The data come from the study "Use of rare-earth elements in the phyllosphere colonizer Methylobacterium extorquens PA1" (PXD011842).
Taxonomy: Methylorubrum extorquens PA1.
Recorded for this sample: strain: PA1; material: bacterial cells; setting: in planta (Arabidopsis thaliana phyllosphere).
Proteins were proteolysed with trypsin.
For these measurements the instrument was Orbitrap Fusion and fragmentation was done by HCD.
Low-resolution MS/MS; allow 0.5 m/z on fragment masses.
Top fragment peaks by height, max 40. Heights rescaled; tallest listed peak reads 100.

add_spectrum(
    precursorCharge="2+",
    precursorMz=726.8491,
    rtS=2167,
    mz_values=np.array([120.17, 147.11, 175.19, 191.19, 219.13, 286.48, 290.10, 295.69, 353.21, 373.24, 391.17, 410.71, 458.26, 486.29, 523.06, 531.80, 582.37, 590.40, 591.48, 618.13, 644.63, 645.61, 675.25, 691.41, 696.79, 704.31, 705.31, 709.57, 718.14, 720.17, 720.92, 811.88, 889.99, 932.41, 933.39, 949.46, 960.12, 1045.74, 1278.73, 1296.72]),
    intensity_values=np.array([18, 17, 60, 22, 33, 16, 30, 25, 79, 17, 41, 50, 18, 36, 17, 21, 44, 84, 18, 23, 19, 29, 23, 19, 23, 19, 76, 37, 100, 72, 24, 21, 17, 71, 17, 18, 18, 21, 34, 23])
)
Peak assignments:
718.14 → precursor-H2O++
590.40 → y4+
705.31 → y5+
175.19 → y1+
410.71 → y6++
582.37 → y9++
391.17 → b4+
486.29 → b5-H2O+
1278.73 → b11+
219.13 → b2+
290.10 → b3+
618.13 → y10++
191.19 → a2+
531.80 → y8++
691.41 → y11++
591.48 → y4+ iso1
120.17 → immonium F
949.46 → y7+
373.24 → b4-H2O+
Candidate peptides:
- AFATIEDDQMRR [very high]
PTMs: none
Monoisotopic mass: 1451.6827 Da
Mass error: +0.6 ppm
Explained intensity: 55%
Bonds covered: 9 of 11
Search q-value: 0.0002
Taxon: Methylorubrum extorquens
Residues the ladder does not order: Q9-R11